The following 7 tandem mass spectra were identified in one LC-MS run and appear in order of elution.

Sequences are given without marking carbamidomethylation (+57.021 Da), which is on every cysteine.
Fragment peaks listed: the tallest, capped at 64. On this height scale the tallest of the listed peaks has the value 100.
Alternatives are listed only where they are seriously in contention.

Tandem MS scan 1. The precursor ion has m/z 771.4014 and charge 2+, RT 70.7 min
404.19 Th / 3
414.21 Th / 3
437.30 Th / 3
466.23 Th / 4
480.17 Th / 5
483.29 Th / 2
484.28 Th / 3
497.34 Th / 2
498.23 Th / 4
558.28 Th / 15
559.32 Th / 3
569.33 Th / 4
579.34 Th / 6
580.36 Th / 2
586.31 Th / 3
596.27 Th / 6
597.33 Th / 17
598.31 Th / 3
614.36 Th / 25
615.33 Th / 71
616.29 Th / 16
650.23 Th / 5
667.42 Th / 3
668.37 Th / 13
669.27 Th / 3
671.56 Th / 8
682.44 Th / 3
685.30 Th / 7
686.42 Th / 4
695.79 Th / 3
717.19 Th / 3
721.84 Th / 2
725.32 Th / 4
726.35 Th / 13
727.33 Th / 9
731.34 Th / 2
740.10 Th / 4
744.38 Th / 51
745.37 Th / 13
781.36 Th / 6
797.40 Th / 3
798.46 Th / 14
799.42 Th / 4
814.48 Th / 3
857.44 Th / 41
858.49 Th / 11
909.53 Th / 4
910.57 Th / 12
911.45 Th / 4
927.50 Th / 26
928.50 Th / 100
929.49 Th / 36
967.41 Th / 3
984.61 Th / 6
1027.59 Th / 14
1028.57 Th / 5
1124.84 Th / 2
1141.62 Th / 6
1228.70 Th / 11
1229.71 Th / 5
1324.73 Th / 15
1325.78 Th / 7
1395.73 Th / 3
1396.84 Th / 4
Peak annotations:
  404.19 y3 +WAK
  558.28 y5 +PG
  615.33 y6 +G
  744.38 y7 +E
  857.44 y8 +I
  928.50 y9 +A
  1027.59 y10 +V
  1141.62 y11 +N
  1228.70 y12 +S
  671.56 y13^2 +I
  614.36 b6
  685.30 b7 +A
  798.46 b8 +I
  927.50 b9 +E
  984.61 b10 +G
  1395.73 b14
  726.35 y7-H2O
  497.34 b5-H2O
  498.23 b5-NH3
  596.27 b6-H2O
  667.42 b7-H2O
  668.37 b7-NH3
  781.36 b8-NH3
  909.53 b9-H2O
  967.41 b10-NH3
  586.31 a6
  597.33 b6-NH3 or y6-H2O
  910.57 y9-H2O or b9-NH3
  1324.73 b13 or y13-NH3
  559.32 y5 isotope
  616.29 y6 isotope
  669.27 b7-NH3 isotope
  686.42 b7 isotope
  745.37 y7 isotope
  799.42 b8 isotope
  858.49 y8 isotope
  929.49 y9 isotope
  1028.57 y10 isotope
  1229.71 y12 isotope
Top candidate: AEISNVAIEGPGWAK - 99%

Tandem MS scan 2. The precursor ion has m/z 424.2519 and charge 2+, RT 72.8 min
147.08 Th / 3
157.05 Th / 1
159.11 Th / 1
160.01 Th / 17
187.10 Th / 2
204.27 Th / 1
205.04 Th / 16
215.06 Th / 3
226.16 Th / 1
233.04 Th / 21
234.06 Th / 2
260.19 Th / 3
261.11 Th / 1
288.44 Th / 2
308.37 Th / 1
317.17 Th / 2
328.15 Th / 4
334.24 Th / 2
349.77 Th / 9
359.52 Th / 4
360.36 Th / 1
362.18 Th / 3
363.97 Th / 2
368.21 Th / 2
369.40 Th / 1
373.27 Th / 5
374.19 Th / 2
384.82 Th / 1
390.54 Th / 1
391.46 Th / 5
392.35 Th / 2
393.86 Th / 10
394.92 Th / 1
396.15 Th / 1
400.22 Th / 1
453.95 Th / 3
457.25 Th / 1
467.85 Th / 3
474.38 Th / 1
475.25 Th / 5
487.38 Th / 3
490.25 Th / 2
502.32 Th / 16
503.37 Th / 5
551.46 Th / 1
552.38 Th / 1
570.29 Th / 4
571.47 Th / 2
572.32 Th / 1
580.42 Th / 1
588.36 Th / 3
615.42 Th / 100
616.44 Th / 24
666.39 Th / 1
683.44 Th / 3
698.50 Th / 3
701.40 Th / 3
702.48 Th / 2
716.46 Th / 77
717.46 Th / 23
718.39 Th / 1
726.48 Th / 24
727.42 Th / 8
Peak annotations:
  147.08 y1 +K
  260.19 y2 +L
  373.27 y3 +L
  502.32 y4 +E
  615.42 y5 +L
  716.46 y6 +T
  233.04 b2 +MT
  475.25 b4 +LE
  588.36 b5 +L
  701.40 b6 +L
  698.50 y6-H2O
  349.77 y6-H2O^2
  215.06 b2-H2O
  328.15 b3-H2O
  570.29 b5-H2O
  683.44 b6-H2O
  205.04 a2
  503.37 y4 isotope
  571.47 b5-H2O isotope
  616.44 y5 isotope
  702.48 b6 isotope
  717.46 y6 isotope
Top candidate: MTLELLK - 99%

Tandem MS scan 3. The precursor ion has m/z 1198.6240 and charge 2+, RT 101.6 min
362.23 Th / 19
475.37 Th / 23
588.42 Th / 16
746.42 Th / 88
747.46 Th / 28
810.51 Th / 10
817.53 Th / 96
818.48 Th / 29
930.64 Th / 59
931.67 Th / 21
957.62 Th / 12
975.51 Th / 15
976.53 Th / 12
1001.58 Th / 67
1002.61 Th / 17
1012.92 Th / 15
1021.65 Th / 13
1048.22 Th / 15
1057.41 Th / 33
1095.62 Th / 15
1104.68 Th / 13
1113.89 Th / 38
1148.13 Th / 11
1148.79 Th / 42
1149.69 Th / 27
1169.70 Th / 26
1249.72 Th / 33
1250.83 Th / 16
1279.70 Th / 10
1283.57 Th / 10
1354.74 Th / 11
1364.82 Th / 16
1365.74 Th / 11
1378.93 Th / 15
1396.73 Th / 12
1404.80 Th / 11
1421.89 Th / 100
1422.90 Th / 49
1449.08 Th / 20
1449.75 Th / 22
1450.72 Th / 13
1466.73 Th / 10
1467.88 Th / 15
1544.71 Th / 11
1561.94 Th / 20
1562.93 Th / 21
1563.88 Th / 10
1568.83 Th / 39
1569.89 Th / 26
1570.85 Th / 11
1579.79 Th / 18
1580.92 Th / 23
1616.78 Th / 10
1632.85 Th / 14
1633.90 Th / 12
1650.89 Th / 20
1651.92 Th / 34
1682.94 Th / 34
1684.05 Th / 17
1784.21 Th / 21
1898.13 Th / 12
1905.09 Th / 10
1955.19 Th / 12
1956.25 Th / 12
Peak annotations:
  362.23 y3 +SQK
  475.37 y4 +I
  588.42 y5 +I
  746.42 y7 +GT
  817.53 y8 +A
  930.64 y9 +L
  1001.58 y10 +A
  1148.79 y11 +F
  1249.72 y12 +T
  1364.82 y13 +D
  1421.89 y14 +G
  1568.83 y15 +F
  1682.94 y16 +N
  1784.21 y17 +T
  1898.13 y18 +N
  1955.19 y19 +G
  1021.65 y20^2 +S
  1057.41 y21^2 +A
  1113.89 y22^2 +I
  975.51 b10
  1466.73 b15
  1579.79 b16 +L
  1650.89 b17 +A
  1404.80 y14-NH3
  1048.22 y21-H2O^2
  810.51 b9-H2O
  957.62 b10-H2O
  1449.75 b15-NH3
  1561.94 b16-H2O
  1562.93 b16-NH3
  1632.85 b17-H2O
  1905.09 b20-NH3
  747.46 y7 isotope
  818.48 y8 isotope
  931.67 y9 isotope
  976.53 b10 isotope
  1002.61 y10 isotope
  1149.69 y11 isotope
  1250.83 y12 isotope
  1365.74 y13 isotope
  1422.90 y14 isotope
  1450.72 b15-NH3 isotope
  1563.88 b16-NH3 isotope
  1569.89 y15 isotope
  1633.90 b17-H2O isotope
  1684.05 y16 isotope
  1956.25 y19 isotope
Top candidate: AVIASGNTNFGDTFALAGTIISQK - 99%

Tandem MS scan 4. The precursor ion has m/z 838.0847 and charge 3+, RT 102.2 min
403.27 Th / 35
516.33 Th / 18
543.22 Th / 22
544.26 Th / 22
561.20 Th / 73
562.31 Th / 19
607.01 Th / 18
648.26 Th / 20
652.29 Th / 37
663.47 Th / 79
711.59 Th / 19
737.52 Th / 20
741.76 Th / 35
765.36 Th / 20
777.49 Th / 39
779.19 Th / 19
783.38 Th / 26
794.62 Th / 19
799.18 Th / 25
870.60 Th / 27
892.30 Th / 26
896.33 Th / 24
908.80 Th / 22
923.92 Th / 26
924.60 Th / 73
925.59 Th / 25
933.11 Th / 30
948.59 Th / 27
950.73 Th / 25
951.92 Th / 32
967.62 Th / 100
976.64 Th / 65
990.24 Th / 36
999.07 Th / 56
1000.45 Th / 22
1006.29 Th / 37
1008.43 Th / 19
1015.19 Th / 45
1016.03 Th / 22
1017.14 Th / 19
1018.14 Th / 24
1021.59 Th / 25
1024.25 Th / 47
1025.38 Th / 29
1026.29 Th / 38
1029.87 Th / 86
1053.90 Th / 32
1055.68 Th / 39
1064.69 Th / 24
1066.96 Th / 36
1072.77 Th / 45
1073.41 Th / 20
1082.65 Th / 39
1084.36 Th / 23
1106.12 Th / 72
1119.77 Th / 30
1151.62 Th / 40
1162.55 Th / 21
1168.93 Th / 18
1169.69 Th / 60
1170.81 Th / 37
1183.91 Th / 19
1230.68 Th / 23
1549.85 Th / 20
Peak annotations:
  403.27 y4
  516.33 y5 +L
  663.47 y6 +F
  777.49 y7 +N
  924.60 y8 +F
  1082.65 y10 +GT
  1169.69 y11 +S
  933.11 y18^2
  976.64 y19^2 +S
  1026.29 y20^2 +V
  561.20 b5
  648.26 b6 +S
  1000.45 b10
  1230.68 b12 +ET
  999.07 b19^2
  1055.68 b20^2 +L
  1084.36 b21^2 +G
  1119.77 b22^2 +A
  1064.69 y10-H2O
  544.26 b5-NH3
  607.01 b12-H2O^2
  990.24 b19-H2O^2
  1183.91 b23^2 or y23-H2O^2
  562.31 b5 isotope
  1170.81 y11 isotope
Top candidate: QADFVSPSPAETISGTFNFLGAQK - 99%

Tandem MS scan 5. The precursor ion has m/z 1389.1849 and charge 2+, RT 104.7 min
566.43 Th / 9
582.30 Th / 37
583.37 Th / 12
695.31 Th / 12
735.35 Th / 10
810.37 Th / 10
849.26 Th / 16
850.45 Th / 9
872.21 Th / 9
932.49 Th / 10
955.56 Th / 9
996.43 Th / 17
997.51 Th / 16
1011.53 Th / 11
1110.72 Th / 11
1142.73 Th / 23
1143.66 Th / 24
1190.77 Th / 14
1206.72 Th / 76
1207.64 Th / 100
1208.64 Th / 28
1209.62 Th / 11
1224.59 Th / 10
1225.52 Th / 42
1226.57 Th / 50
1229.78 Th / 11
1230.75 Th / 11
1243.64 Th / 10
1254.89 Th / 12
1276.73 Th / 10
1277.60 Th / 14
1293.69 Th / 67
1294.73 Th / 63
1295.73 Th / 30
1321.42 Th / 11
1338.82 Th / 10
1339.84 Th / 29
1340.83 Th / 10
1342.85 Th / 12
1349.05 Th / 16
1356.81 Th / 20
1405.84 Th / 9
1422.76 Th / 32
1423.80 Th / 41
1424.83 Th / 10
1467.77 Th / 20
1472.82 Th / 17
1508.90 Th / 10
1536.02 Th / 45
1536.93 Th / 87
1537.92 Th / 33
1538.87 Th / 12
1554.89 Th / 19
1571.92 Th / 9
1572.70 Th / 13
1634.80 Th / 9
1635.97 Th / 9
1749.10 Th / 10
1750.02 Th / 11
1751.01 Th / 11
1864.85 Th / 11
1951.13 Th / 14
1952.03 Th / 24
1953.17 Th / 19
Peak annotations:
  735.35 y6
  996.43 y8 +FN
  1206.72 y10 +PI
  1293.69 y11 +S
  1422.76 y12 +E
  1536.02 y13 +I
  1634.80 y14 +V
  1749.10 y15 +N
  932.49 y16^2 +D
  1951.13 y17 +S
  1143.66 b11
  1571.92 b15
  1276.73 y11-NH3
  582.30 b6-NH3
  1011.53 b10-H2O
  1224.59 b12-H2O
  1338.82 b13-NH3
  1467.77 b14-NH3
  1554.89 b15-NH3
  583.37 b6-NH3 isotope
  1294.73 y11 isotope
  1635.97 y14 isotope
  1750.02 y15 isotope
Top candidate: QAATNIIDSDNVIESPIFNIVNM[+15.9949]DK - 90%

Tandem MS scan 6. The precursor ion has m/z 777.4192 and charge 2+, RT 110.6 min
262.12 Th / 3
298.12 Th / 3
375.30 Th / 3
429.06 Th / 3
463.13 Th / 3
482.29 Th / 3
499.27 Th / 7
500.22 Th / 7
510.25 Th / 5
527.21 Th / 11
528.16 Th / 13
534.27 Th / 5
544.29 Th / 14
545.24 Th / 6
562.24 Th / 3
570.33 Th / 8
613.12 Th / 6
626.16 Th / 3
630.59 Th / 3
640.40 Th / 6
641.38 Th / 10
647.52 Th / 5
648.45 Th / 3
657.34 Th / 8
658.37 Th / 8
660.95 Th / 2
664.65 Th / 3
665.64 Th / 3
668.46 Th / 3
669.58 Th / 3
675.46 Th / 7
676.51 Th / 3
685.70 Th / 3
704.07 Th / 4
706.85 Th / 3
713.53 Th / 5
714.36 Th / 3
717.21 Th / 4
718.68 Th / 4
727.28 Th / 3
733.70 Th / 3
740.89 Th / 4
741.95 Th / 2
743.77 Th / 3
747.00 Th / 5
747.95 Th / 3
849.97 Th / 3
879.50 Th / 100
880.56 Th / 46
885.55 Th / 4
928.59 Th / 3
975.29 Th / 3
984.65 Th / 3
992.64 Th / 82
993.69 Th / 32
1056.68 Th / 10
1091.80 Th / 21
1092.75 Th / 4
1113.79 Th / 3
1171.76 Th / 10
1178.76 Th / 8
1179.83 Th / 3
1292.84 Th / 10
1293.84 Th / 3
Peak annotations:
  570.33 y4
  879.50 y7 +PIV
  992.64 y8 +I
  1091.80 y9 +V
  1178.76 y10 +S
  1292.84 y11 +N
  704.07 y12^2 +N
  262.12 b2 +FN
  463.13 b4 +NS
  562.24 b5 +V
  675.46 b6 +I
  885.55 b8 +PI
  984.65 b9 +V
  1113.79 b10 +E
  544.29 b5-H2O
  657.34 b6-H2O
  534.27 a5
  676.51 b6 isotope
  880.56 y7 isotope
  993.69 y8 isotope
  1092.75 y9 isotope
  1179.83 y10 isotope
  1293.84 y11 isotope
Top candidate: FNNSVIPIVEFFK - 99%

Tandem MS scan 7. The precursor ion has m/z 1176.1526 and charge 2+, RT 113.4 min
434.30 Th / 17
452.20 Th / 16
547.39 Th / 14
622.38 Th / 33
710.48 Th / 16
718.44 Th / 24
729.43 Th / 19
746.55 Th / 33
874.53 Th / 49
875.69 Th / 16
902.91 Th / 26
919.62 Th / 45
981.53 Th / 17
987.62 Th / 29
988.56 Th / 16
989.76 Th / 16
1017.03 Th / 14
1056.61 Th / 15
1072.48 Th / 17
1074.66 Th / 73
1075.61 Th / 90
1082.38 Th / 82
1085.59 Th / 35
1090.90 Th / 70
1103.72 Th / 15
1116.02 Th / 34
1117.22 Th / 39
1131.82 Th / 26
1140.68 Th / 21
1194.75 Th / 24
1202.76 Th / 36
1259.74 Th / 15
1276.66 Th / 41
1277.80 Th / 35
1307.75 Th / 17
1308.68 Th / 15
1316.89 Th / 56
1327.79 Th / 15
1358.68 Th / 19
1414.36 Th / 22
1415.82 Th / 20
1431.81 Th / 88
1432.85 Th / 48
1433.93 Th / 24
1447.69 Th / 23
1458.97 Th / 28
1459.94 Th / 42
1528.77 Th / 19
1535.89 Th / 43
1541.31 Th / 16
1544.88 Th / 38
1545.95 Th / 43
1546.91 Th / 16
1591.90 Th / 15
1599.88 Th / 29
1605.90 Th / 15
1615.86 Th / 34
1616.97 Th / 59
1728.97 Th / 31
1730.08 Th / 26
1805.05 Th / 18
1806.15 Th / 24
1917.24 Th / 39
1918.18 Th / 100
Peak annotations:
  434.30 y4
  547.39 y5 +I
  746.55 y7 +QA
  874.53 y8 +Q
  987.62 y9 +I
  1074.66 y10 +S
  1202.76 y11 +Q
  1316.89 y12 +N
  1431.81 y13 +D
  1544.88 y14 +L
  1615.86 y15 +A
  1728.97 y16 +I
  1090.90 y20^2
  622.38 b6
  919.62 b9 +IAL
  1276.66 b12 +DNQ
  1917.24 b18
  729.43 y7-NH3
  1056.61 y10-H2O
  718.44 b7-NH3
  1131.82 b11-NH3
  1259.74 b12-NH3
  1458.97 b14-H2O
  875.69 y8 isotope
  988.56 y9 isotope
  1277.80 b12 isotope
  1432.85 y13 isotope
  1545.95 y14 isotope
  1730.08 y16 isotope
Top candidate: AVPLLQIALDNQSIQQAIESAK selected as M+1 - 85%; or other - 15%

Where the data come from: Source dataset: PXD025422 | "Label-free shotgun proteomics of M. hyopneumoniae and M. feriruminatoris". Species listed for the study: Mesomycoplasma hyopneumoniae 232 and Mycoplasma feriruminatoris. The protease used was trypsin. Data were collected with CID fragmentation on LTQ Orbitrap Velos. Fragments were measured at unit resolution, so match them within 0.5 m/z.